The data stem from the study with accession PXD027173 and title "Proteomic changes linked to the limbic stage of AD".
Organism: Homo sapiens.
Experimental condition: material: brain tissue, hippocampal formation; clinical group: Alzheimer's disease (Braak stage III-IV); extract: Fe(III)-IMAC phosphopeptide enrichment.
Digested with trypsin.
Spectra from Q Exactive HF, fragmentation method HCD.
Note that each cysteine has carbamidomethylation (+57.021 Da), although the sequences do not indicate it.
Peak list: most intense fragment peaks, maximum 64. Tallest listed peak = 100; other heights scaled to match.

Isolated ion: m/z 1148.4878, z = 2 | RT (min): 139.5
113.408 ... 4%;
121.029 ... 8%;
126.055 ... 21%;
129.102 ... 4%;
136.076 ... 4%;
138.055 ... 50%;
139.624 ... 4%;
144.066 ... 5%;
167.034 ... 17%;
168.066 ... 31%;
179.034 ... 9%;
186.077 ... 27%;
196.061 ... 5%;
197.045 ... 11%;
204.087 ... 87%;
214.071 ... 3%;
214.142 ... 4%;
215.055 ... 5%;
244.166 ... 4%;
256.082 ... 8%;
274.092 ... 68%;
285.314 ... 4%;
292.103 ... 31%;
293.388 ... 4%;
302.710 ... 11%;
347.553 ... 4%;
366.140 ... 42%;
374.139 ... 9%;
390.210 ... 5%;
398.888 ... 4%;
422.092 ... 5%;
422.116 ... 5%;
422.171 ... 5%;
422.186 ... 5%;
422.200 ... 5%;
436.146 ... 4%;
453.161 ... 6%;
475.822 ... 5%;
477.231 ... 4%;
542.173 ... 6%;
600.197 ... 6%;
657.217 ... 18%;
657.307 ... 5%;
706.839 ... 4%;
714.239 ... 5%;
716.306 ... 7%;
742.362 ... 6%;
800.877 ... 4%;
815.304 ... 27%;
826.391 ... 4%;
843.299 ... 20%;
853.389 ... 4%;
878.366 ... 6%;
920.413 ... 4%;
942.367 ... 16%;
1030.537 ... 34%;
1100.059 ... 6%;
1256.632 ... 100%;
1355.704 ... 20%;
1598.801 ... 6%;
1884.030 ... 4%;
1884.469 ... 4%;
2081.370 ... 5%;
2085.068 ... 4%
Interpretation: [Acetyl]-S[Phospho]DPEM[Oxidation]GWVPEPPTMTLGASR (probable)
PTMs: acetylation on the N-terminus, phosphorylation on S1 and oxidation on M5; Formula: C95H147N24O36PS2; Monoisotopic mass: 2294.9589 Da; Precursor mass error: +0.9 ppm; Bonds covered: 6 of 19; Organism: Homo sapiens; Residues whose order the peaks leave open: S1-P3, E4-M5, G6-W7, P9-E10, P11-L16, G17-R20
Assignments: 390.210 (y4+) | 1030.537 (y10+) | 1256.632 (y12+) | 1355.704 (y13+) | 1598.801 (y15+) | 422.092 (b3+) | 453.161 (b4-H3PO4+) | 600.197 (b5-H3PO4+) | 657.217 (b6-H3PO4+) | 843.299 (b7-H3PO4+) | 942.367 (b8-H3PO4+) | 374.139 (int(PEM[Oxidation])) | 716.306 (int(PEM[Oxidation]GWV))